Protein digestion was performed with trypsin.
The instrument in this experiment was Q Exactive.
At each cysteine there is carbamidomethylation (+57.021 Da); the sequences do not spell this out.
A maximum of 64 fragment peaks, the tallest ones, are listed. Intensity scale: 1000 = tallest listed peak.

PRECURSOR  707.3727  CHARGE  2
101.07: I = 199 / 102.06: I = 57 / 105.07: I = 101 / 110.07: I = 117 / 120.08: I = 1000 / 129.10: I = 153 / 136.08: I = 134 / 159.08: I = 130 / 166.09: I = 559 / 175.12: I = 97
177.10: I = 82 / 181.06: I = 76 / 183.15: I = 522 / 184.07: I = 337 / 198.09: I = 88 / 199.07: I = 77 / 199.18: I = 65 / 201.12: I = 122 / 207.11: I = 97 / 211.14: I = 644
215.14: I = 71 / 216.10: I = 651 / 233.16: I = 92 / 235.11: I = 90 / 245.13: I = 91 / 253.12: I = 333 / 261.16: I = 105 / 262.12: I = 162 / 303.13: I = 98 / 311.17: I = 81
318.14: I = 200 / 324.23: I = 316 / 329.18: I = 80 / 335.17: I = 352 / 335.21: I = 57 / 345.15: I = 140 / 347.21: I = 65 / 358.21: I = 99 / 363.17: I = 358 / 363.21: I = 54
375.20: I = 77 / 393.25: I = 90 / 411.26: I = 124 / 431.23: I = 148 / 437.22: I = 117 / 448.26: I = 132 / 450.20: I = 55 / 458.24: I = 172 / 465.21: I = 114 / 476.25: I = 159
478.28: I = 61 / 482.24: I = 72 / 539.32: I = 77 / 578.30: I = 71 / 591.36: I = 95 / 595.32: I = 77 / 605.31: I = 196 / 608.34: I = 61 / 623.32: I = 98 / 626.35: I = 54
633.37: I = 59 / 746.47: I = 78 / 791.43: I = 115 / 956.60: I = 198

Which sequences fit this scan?
#1 TGGFLFPILSQSF | confident

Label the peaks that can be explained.
imm. Q at 101.07; imm. F at 120.08; b2 at 159.08; y1 at 166.09; b3-H2O at 198.09; b3 at 216.10; y2-H2O at 235.11; y2 at 253.12; internal GGF at 262.12; internal SQS at 303.13; internal LSQ-H2O at 311.17; internal PIL at 324.23; internal LSQ at 329.18; a4 at 335.17; b4-H2O at 345.15; internal LFP at 358.21; b4 at 363.17; internal GGFL at 375.20; internal PILS at 411.26; a5 at 448.26; y4-H2O at 450.20; b5-H2O at 458.24; b5 at 476.25; internal PILSQ at 539.32; a6 at 595.32; b6-H2O at 605.31; b6 at 623.32; internal PILSQS at 626.35; y7 at 791.43